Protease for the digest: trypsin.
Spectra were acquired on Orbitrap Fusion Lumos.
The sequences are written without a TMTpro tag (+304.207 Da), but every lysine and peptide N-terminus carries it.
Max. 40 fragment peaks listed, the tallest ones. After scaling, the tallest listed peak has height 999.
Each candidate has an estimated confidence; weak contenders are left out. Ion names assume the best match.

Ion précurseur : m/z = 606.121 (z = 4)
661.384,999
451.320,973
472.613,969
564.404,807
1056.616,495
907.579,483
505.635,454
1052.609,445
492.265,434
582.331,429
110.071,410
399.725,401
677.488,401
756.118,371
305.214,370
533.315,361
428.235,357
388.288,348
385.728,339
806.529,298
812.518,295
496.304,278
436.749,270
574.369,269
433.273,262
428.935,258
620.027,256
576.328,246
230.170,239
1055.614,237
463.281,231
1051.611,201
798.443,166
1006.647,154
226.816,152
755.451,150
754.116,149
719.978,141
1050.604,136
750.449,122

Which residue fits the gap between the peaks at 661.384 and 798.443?
The match is histidine (H): gap 137.059, residue mass 137.059.

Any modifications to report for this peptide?
No.

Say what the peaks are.
451.320 y1 | 564.404 y2 | 677.488 y3 | 806.529 y4 | 907.579 y5 | 1006.647 y6 | 719.978 y7^2 | 812.518 y9^2 | 433.273 b1 | 661.384 b3 | 798.443 b4 | 399.725 b4^2 | 428.235 b5^2 | 492.265 b6^2 | 472.613 b7^3 | 505.635 b8^3 | 582.331 b10^3 | 620.027 b11^3 | 755.451 int. HGQK | 110.071 imm. H | 305.214 tag ion

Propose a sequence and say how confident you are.
QLDHGQKVTELLK
Estimated probability: 99%